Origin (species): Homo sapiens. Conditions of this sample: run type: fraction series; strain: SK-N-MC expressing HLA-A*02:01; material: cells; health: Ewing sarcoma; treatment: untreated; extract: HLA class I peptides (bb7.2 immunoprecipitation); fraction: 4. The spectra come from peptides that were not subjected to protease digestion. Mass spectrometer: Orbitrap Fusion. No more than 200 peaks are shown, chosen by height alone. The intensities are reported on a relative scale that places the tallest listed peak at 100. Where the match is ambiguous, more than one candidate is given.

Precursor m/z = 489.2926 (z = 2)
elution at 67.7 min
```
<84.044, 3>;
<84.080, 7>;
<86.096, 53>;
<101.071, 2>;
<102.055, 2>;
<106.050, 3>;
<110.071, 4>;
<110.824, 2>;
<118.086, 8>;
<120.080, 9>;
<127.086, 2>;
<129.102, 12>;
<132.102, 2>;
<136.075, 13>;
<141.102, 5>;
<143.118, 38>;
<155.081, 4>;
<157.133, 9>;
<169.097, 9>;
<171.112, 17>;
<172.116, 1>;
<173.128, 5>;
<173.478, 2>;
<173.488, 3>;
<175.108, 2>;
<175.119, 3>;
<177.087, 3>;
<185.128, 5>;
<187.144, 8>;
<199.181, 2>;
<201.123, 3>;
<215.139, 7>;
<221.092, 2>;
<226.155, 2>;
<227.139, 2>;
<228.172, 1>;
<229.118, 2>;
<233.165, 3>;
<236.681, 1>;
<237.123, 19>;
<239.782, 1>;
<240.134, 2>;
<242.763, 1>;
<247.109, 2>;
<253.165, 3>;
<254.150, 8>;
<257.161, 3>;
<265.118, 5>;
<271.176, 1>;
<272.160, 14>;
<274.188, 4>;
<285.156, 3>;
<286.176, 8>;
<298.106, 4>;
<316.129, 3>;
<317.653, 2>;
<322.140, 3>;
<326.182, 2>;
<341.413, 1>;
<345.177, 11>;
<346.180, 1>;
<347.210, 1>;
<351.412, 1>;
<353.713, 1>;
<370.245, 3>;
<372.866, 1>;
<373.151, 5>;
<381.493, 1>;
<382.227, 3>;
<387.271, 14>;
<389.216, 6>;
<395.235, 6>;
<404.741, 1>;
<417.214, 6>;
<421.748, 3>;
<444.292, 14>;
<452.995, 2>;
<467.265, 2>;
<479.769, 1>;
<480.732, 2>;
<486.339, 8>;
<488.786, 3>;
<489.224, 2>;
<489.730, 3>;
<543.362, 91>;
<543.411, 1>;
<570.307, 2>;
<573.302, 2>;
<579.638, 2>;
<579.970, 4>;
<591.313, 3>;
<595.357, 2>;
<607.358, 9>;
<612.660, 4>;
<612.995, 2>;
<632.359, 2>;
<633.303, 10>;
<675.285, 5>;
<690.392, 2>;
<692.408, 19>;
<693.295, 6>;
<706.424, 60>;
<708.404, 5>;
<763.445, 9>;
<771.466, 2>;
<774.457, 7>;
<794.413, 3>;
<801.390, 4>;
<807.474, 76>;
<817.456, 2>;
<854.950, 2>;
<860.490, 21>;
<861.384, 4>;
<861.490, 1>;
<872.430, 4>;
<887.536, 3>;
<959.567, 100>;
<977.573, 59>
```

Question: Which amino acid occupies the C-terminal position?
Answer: That is valine (V).

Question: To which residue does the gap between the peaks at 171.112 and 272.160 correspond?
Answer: The residue mass of threonine (T) is 101.048, which matches the gap of 101.048.

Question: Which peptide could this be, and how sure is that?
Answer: GLTYGVIRV (prob. 0.99)

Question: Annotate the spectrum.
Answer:
* 543.362 = y5
* 807.474 = y7
* 706.424 = y6
* 977.573 = precursor
* 86.096 = Imm-L/I
* 143.118 = a2
* 237.123 = int. TY-CO
* 171.112 = b2
* 272.160 = b3
* 387.271 = y3
* 136.075 = Imm-Y
* 486.339 = y4
* 118.086 = y1
* 187.144 = int. LT-CO
* 254.150 = b3-H2O
* 215.139 = int. LT
* 417.214 = b4-H2O
* 395.235 = y7-H2O²⁺
* 265.118 = int. TY
* 274.188 = y2
* 591.313 = b6
* 370.245 = y3-NH3
* 257.161 = y2-NH3
* 322.140 = int. TYG
* 421.748 = b8-H2O²⁺
* 573.302 = b6-H2O
* 221.092 = int. YG
* 247.109 = int. TY-H2O
* 353.713 = y6²⁺
* 172.116 = b2 iso1